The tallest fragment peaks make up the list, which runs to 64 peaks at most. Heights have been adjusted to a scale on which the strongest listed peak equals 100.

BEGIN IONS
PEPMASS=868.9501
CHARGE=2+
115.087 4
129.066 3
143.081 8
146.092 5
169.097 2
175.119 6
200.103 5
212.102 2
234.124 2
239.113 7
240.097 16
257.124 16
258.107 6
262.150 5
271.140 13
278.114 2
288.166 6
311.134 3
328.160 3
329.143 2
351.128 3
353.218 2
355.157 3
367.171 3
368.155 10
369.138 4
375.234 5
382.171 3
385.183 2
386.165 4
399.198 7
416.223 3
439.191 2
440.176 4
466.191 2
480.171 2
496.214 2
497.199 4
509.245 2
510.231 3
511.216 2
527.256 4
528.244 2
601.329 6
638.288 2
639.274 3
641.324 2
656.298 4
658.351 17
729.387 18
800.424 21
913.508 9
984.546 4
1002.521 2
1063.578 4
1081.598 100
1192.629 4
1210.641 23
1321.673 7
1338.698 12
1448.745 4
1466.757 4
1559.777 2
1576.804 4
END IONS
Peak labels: y1 175.119 | y2 262.150 | y3 375.234 | y5 601.329 | y6 658.351 | y7 729.387 | y8 800.424 | y9 913.508 | y10 984.546 | y11 1081.598 | y12 1210.641 | y13 1338.698 | y14 1466.757 | b2 143.081 | b3 271.140 | b4 399.198 | b5 527.256 | b6 656.298 | y6-17 641.324 | y11-18 1063.578 | y12-18 1192.629 | y13-17 1321.673 | y14-18 1448.745 | y15-18 1576.804 | b4-17 382.171 | b5-18 509.245 | b5-17 510.231 | b6-18 638.288 | b6-17 639.274 | a2 115.087 | AG internal 129.066 | PA internal 169.097 | AQ internal 200.103 | QE-18 internal 240.097 | QQ internal 257.124 | QE internal 258.107 | AQQ internal 328.160 | PALA internal 353.218 | QEP internal 355.157 | QQE-18 internal 368.155 | QQQ internal 385.183 | QQE internal 386.165
Ranked matches:
#1 AAQQQEPALAAGPELSR [firm, 99%]
PTMs: none; Theoretical neutral mass: 1735.8853 Da; Precursor mass error: +0.2 ppm; Intensity explained: 85%; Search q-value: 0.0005; Taxon: Spodoptera frugiperda; Residues the ladder does not order: P13-E14

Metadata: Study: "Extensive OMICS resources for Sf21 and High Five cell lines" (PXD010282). Species in the dataset: Spodoptera frugiperda and Trichoplusia ni. Digestion was done with trypsin. Peaks come from MaxQuant's processed lists, in which most multiply charged fragments are given as 1+.